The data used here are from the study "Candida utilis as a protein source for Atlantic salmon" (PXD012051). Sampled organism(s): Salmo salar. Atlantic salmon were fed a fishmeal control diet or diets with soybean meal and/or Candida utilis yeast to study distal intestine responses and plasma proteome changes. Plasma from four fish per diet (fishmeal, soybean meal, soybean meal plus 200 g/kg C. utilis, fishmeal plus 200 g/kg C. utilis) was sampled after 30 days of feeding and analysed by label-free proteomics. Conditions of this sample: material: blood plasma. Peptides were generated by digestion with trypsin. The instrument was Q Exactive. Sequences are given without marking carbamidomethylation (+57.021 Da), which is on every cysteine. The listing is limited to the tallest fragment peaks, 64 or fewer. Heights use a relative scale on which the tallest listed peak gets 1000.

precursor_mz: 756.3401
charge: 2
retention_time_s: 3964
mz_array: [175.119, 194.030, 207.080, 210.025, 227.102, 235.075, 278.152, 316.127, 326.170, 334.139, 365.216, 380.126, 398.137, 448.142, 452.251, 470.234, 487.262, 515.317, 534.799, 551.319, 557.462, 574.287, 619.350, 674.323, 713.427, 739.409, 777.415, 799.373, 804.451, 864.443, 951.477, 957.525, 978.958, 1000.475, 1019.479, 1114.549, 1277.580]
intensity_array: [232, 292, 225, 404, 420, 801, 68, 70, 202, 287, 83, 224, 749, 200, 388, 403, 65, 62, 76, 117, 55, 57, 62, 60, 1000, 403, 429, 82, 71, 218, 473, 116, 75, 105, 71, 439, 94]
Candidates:
1) M(+15.99)SYYSSPEVSFAK, probability 0.99
Mods: oxidation on M1; Formula: C68H98N14O23S; Calculated monoisotopic mass: 1510.6650 Da; Error: +0.4 ppm; Intensity explained: 55%; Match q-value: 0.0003; Observed mass: 1510.666 Da; Residues the ladder does not order: M1-S2, P7-E8, F11-K13
Assigned peaks:
  207.08 a2
  227.10 internal-PE
  235.08 b2
  326.17 internal-PEV
  334.14 b3-CH4SO
  365.22 y3
  380.13 b3-H2O
  398.14 b3
  452.25 y4
  551.32 y5
  777.42 y7
  864.44 y8
  951.48 y9
  1114.55 y10